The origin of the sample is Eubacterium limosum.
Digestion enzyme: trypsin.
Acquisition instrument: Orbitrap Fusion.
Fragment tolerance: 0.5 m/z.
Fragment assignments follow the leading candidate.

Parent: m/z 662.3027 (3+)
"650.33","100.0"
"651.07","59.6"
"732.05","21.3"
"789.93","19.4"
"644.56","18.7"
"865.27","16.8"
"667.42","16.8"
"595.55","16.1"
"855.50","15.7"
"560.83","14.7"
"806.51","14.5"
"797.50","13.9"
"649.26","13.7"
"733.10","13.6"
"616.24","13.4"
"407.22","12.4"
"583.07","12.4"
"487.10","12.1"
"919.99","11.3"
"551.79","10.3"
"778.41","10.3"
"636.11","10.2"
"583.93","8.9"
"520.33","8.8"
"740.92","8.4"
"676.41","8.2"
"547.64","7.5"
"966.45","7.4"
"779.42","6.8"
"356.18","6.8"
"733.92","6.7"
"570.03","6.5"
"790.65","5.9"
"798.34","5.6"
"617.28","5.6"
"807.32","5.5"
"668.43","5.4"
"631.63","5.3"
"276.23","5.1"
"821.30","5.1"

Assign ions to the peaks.
y13-H2O²⁺ 732.05 | b14²⁺ 789.93 | y7 865.27 | y12-H2O²⁺ 667.42 | b15²⁺ 855.50 | b10²⁺ 560.83 | y14²⁺ 806.51 | y14-H2O²⁺ 797.50 | y5 649.26 | b5-H2O 616.24 | y3 407.22 | b10-H2O²⁺ 551.79 | y6 778.41 | y4 520.33 | y13²⁺ 740.92 | y12²⁺ 676.41 | y9²⁺ 547.64 | y8 966.45 | b3-H2O 356.18 | b5-H2O M+1 617.28 | y2 276.23

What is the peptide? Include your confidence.
EMIMESVAQTSEELMEK (99%)